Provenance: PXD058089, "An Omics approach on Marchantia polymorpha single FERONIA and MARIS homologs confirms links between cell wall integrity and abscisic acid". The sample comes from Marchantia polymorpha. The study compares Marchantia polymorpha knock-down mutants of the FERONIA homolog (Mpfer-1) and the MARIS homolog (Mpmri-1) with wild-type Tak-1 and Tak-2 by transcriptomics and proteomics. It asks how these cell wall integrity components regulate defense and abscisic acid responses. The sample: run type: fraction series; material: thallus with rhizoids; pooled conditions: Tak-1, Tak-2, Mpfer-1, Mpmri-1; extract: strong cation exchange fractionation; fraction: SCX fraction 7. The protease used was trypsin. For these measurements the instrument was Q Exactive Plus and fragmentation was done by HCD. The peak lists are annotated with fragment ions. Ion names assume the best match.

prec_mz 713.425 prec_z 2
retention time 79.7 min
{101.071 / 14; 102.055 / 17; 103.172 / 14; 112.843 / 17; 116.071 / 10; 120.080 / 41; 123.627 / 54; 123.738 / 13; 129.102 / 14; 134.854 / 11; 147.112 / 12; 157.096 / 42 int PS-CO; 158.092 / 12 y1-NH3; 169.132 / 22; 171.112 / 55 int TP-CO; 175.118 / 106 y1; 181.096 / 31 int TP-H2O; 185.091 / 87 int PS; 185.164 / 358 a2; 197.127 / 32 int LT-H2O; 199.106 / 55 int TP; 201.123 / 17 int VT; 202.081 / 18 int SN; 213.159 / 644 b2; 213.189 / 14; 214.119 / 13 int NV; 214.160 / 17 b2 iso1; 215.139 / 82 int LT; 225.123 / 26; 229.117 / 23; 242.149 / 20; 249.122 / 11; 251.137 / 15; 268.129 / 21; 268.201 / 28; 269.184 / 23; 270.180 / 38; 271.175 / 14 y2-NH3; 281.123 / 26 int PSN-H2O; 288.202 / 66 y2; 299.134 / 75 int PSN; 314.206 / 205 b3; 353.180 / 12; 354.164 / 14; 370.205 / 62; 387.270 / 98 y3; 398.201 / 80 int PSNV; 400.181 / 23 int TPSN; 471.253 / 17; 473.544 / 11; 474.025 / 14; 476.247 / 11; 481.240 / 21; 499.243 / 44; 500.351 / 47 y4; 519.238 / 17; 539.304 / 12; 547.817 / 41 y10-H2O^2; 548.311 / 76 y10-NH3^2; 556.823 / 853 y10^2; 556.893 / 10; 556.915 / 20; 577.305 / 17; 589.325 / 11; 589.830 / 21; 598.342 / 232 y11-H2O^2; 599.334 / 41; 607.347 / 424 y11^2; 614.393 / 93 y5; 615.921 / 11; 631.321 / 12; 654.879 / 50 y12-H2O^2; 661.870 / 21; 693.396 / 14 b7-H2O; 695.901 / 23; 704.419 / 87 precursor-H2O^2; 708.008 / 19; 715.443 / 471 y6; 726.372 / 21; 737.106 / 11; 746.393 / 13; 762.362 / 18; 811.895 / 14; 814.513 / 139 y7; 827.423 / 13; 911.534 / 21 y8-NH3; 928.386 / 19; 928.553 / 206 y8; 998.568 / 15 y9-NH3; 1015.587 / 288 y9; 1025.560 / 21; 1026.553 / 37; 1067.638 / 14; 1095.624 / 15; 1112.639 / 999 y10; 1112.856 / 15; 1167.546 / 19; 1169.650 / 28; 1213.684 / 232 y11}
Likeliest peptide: VLTPSNVTNIVIR
Match probability: 0.99
Modified residues: none
Elemental formula: C63H112N18O19
Cleavages seen: 11 of 12
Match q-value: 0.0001
Observed mass: 1424.835 Da